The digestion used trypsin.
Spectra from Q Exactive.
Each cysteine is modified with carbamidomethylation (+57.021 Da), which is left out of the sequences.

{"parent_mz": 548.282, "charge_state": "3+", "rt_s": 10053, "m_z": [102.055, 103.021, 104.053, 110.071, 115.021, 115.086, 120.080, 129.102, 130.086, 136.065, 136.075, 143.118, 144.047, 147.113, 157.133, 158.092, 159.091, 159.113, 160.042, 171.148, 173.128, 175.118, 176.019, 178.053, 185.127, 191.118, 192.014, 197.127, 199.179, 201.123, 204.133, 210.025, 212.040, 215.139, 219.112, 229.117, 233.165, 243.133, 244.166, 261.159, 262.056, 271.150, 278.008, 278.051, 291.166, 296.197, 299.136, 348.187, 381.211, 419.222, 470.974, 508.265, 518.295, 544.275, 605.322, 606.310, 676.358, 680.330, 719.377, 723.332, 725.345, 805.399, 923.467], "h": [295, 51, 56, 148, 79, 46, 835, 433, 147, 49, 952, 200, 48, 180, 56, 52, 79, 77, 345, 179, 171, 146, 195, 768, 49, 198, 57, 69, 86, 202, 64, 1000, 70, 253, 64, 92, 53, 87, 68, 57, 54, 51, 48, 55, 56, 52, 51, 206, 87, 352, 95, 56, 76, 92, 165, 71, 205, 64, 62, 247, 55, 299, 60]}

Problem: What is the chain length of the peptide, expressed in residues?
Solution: Residues: 16.

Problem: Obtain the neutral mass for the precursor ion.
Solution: Computed: 1641.824 Da. Method: (m/z − 1.00728) × 3.

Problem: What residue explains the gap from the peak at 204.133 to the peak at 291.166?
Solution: A residue mass of 87.032, that of serine (S), matches the observed gap of 87.033.

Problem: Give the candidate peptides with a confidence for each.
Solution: ELVGYYIEASVAGSGK
Match confidence: very high

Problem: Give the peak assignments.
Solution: 102.055 a1, 129.102 y1-H2O, 130.086 y1-NH3, 136.075 Y immonium, 147.113 y1, 204.133 y2, 215.139 a2, 243.133 b2, 291.166 y3, 348.187 y4, 381.211 b4-H2O, 419.222 y5, 518.295 y6, 544.275 b5-H2O, 605.322 y7, 676.358 y8, 725.345 b6, 805.399 y9

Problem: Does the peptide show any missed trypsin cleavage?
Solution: It has none.

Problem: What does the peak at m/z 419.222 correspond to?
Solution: m/z 419.222 is assigned as y5, that is, the last 5 residues (AGSGK), charge 1+.

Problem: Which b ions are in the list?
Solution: b2 and b6.

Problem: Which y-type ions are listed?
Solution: y1, y2, y3, y4, y5, y6, y7, y8 and y9.